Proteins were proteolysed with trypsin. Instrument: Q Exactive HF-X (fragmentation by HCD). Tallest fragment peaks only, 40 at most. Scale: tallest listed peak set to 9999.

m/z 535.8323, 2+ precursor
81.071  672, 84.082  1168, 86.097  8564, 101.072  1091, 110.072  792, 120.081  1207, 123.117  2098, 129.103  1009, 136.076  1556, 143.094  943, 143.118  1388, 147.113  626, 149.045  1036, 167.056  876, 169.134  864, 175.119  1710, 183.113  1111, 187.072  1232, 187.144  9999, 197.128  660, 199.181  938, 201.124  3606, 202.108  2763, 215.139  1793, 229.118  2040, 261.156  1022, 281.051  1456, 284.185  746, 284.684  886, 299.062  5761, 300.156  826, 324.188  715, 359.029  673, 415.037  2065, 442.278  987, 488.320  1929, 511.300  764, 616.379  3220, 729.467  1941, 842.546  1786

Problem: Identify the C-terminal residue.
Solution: Arginine (R).

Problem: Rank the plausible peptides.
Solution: EVLLQSLIR (prob. 99%)

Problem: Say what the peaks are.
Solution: Imm-L/I = 86.097, Imm-Q = 101.072, y1 = 175.119, a2 = 201.124, b2 = 229.118, y4 = 488.320, y5 = 616.379, y6 = 729.467, y7 = 842.546

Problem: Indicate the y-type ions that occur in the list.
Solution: y1, y4, y5, y6 and y7.

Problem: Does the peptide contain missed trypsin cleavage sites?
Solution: None present.

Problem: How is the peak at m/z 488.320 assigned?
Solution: You are looking at y4 at m/z 488.320, which corresponds to the last 4 residues (SLIR), charge 1+.